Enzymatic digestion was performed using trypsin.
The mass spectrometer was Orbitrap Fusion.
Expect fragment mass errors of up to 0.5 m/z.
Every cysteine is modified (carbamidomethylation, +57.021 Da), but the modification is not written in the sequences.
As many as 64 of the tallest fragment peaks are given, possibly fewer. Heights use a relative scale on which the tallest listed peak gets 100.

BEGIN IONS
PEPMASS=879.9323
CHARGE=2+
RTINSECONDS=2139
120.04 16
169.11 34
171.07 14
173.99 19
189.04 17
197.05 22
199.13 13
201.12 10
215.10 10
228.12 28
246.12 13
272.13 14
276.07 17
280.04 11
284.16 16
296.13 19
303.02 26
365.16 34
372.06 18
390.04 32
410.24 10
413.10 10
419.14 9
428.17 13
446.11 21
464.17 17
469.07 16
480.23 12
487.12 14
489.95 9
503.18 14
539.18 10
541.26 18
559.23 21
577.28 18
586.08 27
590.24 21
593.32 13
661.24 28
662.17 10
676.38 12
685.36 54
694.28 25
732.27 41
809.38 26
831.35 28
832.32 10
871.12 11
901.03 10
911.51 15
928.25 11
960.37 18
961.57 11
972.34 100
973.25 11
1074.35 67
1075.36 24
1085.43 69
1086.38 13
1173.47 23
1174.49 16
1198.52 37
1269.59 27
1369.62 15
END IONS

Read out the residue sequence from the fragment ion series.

Taking the precursor at m/z 879.9323 with its charge of 2+, we get a neutral mass of 1757.850 Da.

y ions in order from the C-terminus, measured from water plus a proton (19.018):
y2 276.07: +257.05 = possibly A + W, or C(+57.02) + P, or E + K/Q, or R + T
y? 503.18: +227.11 = possibly A + R, or K/Q + V, or L/I + N
y? 590.24: +87.06 = S
y? 661.24: +71.00 = A
y? 732.27: +71.03 = A
y? 831.35: +99.08 = V
y? 960.37: +129.02 = E
y? 1074.35: +113.98 = N
y? 1173.47: +99.12 = V
y? 1369.62: +196.15 = possibly P + V
Spacing between the final y ion and MH+: 389.24 = an open gap

b series, read from the N-terminus, beginning at a proton (1.007):
b? 173.99: +172.98 = an open gap
b? 303.02: +129.03 = E
b? 487.12: +184.10 = possibly A + L/I, or P + S
b? 586.08: +98.96 = V
b? 928.25: +342.17 = possibly R + W

Between the cleavages of b 303.02 and y 1369.62, by the precursor mass: 87.22 = S
Between the cleavages of b 487.12 and y 1369.62, by the precursor mass: 96.88 = P

What the steps support is (172.98 Da)ESPVVNEVAAS(227.11 Da)(257.05 Da); they leave the rest open.

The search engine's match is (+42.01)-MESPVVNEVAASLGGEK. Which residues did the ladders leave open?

(+42.01)-M accounts for the 172.98 gap (calc. 173.051).
LGG accounts for the 227.11 gap (calc. 227.127).
EK accounts for the 257.05 gap (calc. 257.138).
Total: 1757.851 Da calculated, 1757.850 Da from the precursor.

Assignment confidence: near certain
Peak labels: 276.07 is y2, 503.18 is y5, 590.24 is y6, 661.24 is y7, 732.27 is y8, 831.35 is y9, 960.37 is y10, 1074.35 is y11, 1173.47 is y12, 1369.62 is y14, 173.99 is b1, 303.02 is b2, 487.12 is b4, 586.08 is b5, 928.25 is b8, 469.07 is b4-H2O, 372.06 is b3-H2O or y4-H2O, 390.04 is b3 or y4, 685.36 is y14²⁺ or b6, 871.12 is precursor-H2O²⁺, 662.17 is y7 M+1, 832.32 is y9 M+1, 961.57 is y10 M+1, 1075.36 is y11 M+1, 1174.49 is y12 M+1